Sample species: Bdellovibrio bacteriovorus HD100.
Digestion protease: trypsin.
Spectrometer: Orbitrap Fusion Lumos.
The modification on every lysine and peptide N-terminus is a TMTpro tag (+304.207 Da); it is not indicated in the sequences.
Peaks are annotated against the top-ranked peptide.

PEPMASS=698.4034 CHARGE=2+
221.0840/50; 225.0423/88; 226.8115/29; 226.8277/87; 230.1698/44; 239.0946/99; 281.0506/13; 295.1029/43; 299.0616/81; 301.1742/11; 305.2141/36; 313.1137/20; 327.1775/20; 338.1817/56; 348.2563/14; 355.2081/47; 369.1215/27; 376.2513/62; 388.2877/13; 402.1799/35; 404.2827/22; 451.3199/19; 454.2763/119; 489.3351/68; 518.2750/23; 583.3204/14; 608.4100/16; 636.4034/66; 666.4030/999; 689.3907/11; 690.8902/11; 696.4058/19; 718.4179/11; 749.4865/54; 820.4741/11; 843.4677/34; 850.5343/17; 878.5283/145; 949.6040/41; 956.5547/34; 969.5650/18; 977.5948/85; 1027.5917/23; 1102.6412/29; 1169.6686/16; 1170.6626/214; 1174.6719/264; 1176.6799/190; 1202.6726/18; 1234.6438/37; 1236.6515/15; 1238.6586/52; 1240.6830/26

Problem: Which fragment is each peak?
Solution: [(666.4030, "p-64^2+"), (878.5283, "b(5)"), (454.2763, "y(4)-64"), (977.5948, "b(6)"), (489.3351, "b(2)"), (636.4034, "b(3)"), (376.2513, "b(1)"), (749.4865, "b(4)"), (355.2081, "y(3)-64"), (949.6040, "a(6)"), (305.2141, "tag ion"), (402.1799, "y(3)-17"), (956.5547, "y(8)-64"), (843.4677, "y(7)-64"), (518.2750, "y(4)"), (696.4058, "y(6)-64"), (850.5343, "a(5)"), (608.4100, "a(3)"), (583.3204, "y(5)-64"), (348.2563, "a(1)"), (689.3907, "p-18^2+")]

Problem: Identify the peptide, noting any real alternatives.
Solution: AIFLEVPM(ox)R (99%)